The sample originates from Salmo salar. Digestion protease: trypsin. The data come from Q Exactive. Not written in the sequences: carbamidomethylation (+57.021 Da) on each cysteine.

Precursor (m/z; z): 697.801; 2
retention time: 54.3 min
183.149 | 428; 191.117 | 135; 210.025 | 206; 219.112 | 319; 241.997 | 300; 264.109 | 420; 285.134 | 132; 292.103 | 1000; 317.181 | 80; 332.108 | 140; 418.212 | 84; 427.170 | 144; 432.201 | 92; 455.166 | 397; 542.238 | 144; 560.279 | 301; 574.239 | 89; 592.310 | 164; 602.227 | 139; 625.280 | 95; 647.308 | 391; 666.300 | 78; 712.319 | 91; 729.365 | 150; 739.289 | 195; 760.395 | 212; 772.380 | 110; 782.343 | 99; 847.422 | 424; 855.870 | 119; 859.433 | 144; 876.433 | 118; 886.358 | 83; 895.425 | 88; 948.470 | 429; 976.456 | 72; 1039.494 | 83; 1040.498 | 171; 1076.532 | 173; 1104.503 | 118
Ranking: no reliable match
Measured neutral mass: 1393.587 Da